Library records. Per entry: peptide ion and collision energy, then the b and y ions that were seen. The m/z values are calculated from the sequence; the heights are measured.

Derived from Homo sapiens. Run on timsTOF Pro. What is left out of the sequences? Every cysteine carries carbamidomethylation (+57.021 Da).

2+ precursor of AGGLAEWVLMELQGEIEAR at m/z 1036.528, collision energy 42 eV
246.16	50	y2
370.21	30	b5
375.20	57	y3
488.28	29	y4
499.25	47	b6
617.33	45	y5
674.35	63	y6
685.33	38	b7
784.40	100	b8
802.41	28	y7
897.48	75	b9
915.49	40	y8
1028.52	35	b10
1044.53	22	y9
1157.57	30	b11
1175.57	20	y10
1288.66	33	y11
1573.80	38	y13

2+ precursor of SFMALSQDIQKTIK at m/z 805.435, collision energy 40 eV
235.11	98	b2
361.24	65	y3
366.15	100	b3
437.19	49	b4
550.27	70	b5
617.40	48	y5
765.36	98	b7
845.51	59	y7
973.57	30	y8
993.47	41	b9
1060.60	40	y9
1244.72	55	y11
1350.67	24	b12

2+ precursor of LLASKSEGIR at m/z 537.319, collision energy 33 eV
227.18	67	b2
298.21	44	b3
600.37	21	b6
689.39	78	y6
776.43	38	y7
847.46	100	y8
899.52	35	b9
960.55	54	y9

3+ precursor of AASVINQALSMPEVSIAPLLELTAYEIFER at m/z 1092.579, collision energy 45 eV
329.18	29	b4
442.27	27	b5
451.23	70	y3
564.31	100	y4
684.37	34	b7
693.36	32	y5
755.40	38	b8
797.43	73	y13++
832.95	36	y14++
856.42	26	y6
868.49	35	b9
927.46	20	y7
955.52	29	b10
1028.50	61	y8
1086.56	47	b11
1141.59	35	y9
1183.61	10	b12
1270.63	21	y10
1593.85	49	y13

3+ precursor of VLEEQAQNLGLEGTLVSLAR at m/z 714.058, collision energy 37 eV
342.20	41	b3
359.24	53	y3
446.27	82	y4
529.81	61	y10++
545.34	100	y5
599.30	62	b5
658.42	71	y6
670.34	59	b6
798.40	94	b7
816.49	94	y8
912.44	55	b8
945.54	69	y9
1058.62	38	y10
1082.55	29	b10
1115.64	84	y11

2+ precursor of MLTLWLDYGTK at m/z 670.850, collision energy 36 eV
245.13	62	b2
305.18	43	y3
346.18	97	b3
468.25	86	y4
583.27	81	y5
696.36	78	y6
882.44	100	y7
995.52	62	y8
1096.57	46	y9

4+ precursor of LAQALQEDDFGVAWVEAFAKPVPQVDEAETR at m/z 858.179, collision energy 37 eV
497.31	34	b5
522.75	100	y9++
605.29	26	y5
720.32	39	y6
754.41	28	b7
819.38	35	y7
829.43	54	y15++
893.95	41	y16++
943.49	43	y17++
984.46	15	b9
1036.53	100	y18++
1044.50	28	y9
1150.09	62	y21++
1188.55	35	b11
1358.66	30	b13